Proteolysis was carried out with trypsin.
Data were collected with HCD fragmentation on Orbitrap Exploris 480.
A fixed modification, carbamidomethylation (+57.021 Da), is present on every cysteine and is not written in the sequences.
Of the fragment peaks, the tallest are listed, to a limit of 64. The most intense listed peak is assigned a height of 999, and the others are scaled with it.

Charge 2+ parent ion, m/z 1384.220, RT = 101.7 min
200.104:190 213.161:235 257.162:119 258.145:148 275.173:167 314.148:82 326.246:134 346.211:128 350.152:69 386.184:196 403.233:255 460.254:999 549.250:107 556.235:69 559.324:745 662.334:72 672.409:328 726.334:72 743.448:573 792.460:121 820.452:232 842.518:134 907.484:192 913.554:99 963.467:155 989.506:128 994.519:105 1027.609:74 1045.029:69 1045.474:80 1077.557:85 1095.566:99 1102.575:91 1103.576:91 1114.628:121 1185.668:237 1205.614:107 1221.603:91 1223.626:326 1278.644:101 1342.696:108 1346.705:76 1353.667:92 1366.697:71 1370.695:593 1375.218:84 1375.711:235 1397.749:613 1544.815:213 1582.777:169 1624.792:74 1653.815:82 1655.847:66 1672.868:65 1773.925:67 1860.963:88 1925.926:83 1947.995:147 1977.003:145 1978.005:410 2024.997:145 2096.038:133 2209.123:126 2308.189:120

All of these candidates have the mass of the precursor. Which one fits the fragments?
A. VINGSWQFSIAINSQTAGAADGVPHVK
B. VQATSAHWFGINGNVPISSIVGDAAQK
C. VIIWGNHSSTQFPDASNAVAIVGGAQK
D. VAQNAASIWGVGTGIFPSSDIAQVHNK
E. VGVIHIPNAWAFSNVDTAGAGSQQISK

Pick C, VIIWGNHSSTQFPDASNAVAIVGGAQK. Matching b and y ions: 1 for A, 4 for B, 34 for C, 1 for D and 0 for E.

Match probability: 99%
Assignments: 460.25 y5, 559.32 y6, 1397.75 y15, 1370.70 b12, 743.45 y8, 672.41 y7, 1223.63 b11, 403.23 y4, 1185.67 y13, 213.16 b2, 1375.71 prec-17(2+), 820.45 b7, 1544.82 y16, 907.48 b8, 200.10 internal AQ, 1582.78 b14, 275.17 y2, 963.47 b18(2+), 258.15 y2-17, 1948.00 y20, 2025.00 b19, 326.25 b3, 842.52 y9, 2096.04 b20, 346.21 y3, 2209.12 b21, 1114.63 y12, 792.46 a7, 2308.19 b22, 257.16 y2-18, 1342.70 a12, 1205.61 b11-18, 994.52 b9, 913.55 y10, 1095.57 b10, 1353.67 b12-17, 1221.60 y24(2+), 1860.96 y19, 1077.56 b10-18, 1375.22 prec-18(2+), 1925.93 b18, 314.15 internal GGAQ, 1653.82 b15, 1773.93 y18, 1655.85 y17-17, 1672.87 y17